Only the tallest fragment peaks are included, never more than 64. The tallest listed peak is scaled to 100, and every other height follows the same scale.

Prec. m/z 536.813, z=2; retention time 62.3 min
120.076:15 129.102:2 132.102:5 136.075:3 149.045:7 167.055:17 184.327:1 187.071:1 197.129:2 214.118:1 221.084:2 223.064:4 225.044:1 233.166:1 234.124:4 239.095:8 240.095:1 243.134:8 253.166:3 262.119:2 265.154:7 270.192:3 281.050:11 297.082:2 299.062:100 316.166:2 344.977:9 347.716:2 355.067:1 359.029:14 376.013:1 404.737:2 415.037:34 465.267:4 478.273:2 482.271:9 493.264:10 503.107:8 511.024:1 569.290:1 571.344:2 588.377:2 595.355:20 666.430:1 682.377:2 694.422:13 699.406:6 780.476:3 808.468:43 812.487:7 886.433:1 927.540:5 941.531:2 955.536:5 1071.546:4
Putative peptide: IRPDIVNFV [99%]
Mods: none | Theoretical neutral mass: 1071.6077 Da | Cleavages seen: 6 of 8 | Protein's organism: Homo sapiens
Peaks accounted for: 253.166: b2-NH3 | 265.154: y2 | 270.192: b2 | 347.716: b6++ | 404.737: b7++ | 482.271: b4 | 595.355: b5 | 666.430: a6 | 694.422: b6 | 780.476: a7 | 808.468: b7 | 927.540: a8 | 955.536: b8

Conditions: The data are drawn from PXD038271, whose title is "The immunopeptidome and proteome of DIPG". The sample was prepared from Homo sapiens. No protease was added before measurement.